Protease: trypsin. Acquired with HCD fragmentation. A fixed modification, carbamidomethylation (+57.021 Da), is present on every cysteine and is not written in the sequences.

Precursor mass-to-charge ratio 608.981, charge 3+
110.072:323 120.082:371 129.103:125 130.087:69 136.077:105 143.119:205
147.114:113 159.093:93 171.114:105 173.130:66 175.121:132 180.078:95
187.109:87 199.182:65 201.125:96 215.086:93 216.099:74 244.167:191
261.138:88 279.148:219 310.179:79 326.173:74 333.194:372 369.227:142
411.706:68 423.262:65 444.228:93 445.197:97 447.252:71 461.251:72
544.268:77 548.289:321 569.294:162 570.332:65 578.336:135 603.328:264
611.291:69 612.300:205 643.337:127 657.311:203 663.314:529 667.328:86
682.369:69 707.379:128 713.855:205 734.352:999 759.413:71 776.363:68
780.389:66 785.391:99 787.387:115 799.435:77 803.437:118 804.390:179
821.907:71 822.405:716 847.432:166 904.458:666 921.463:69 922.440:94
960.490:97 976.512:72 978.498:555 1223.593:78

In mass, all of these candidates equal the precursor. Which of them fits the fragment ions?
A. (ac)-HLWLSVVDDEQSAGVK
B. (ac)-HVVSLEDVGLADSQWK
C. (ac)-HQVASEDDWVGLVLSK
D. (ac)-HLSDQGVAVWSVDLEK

B, namely (ac)-HVVSLEDVGLADSQWK.

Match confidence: 99%
Fragment assignments:
H immonium: 110.07
y1-H2O: 129.10
y1-NH3: 130.09
GL-CO internal: 143.12
y1: 147.11
W immonium: 159.09
GL internal: 171.11
SL-CO internal: 173.13
b1: 180.08
VS internal: 187.11
SL internal: 201.13
SQ internal: 216.10
b2-H2O: 261.14
b2: 279.15
y2: 333.19
b7++: 411.71
y3-NH3: 444.23
SLED internal: 445.20
y3: 461.25
y4: 548.29
b5: 578.34
y5: 663.31
b6: 707.38
y6: 734.35
b7-H2O: 804.39
b7: 822.41
y7: 847.43
y8: 904.46
b9-H2O: 960.49
b9: 978.50